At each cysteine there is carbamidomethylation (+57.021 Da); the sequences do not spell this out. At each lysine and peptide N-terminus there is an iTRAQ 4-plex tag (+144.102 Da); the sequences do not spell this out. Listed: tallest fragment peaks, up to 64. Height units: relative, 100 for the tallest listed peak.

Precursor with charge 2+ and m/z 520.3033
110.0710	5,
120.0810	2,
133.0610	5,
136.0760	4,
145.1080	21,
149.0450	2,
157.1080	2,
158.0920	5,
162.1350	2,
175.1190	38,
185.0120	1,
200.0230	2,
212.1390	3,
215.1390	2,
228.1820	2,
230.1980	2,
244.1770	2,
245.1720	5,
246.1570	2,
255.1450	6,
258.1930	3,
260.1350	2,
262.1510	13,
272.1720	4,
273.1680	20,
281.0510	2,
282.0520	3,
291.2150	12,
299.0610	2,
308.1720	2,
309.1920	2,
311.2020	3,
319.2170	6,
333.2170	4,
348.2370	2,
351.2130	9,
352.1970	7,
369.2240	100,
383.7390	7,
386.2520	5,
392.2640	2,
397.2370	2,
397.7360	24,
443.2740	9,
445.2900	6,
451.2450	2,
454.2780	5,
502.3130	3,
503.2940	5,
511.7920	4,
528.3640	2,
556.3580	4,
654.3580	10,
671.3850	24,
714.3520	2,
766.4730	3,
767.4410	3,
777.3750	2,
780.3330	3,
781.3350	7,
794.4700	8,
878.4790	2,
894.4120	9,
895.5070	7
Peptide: QIGIDPPR
Certainty: 0.99
PTMs: only the fixed ones
Monoisotopic mass: 1038.5944 Da
Precursor mass error: -2.2 ppm
Backbone bonds with an ion: 7 of 7
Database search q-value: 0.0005
Species: Mus musculus
Precursor neutral mass: 1038.592 Da
Residues the ladder does not order: none
Ion assignments:
110.0710	5 (none),
120.0810	2 (none),
133.0610	5 (none),
136.0760	4 (none),
145.1080	21 (intact tag),
149.0450	2 (none),
157.1080	2 (y1-H2O),
158.0920	5 (y1-NH3),
162.1350	2 (none),
175.1190	38 (y1),
185.0120	1 (none),
200.0230	2 (none),
212.1390	3 (none),
215.1390	2 (none),
228.1820	2 (none),
230.1980	2 (none),
244.1770	2 (none),
245.1720	5 (a1),
246.1570	2 (none),
255.1450	6 (y2-NH3),
258.1930	3 (none),
260.1350	2 (none),
262.1510	13 (none),
272.1720	4 (y2),
273.1680	20 (b1),
281.0510	2 (none),
282.0520	3 (none),
291.2150	12 (none),
299.0610	2 (none),
308.1720	2 (none),
309.1920	2 (none),
311.2020	3 (none),
319.2170	6 (none),
333.2170	4 (none),
348.2370	2 (none),
351.2130	9 (y3-H2O),
352.1970	7 (y3-NH3),
369.2240	100 (y3),
383.7390	7 (none),
386.2520	5 (b2),
392.2640	2 (none),
397.2370	2 (none),
397.7360	24 (none),
443.2740	9 (b3),
445.2900	6 (none),
451.2450	2 (none),
454.2780	5 (none),
502.3130	3 (none),
503.2940	5 (none),
511.7920	4 (parent-NH3++),
528.3640	2 (a4),
556.3580	4 (b4),
654.3580	10 (y6),
671.3850	24 (b5),
714.3520	2 (none),
766.4730	3 (none),
767.4410	3 (y7),
777.3750	2 (none),
780.3330	3 (none),
781.3350	7 (none),
794.4700	8 (none),
878.4790	2 (none),
894.4120	9 (none),
895.5070	7 (none)

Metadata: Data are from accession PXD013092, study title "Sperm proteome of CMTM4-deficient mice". The specimen is from Mus musculus. Experimental condition: material: sperm; itraq mix: Cmtm4 knockout and wild type. Proteolysis: trypsin. Note that the instrument was Q Exactive.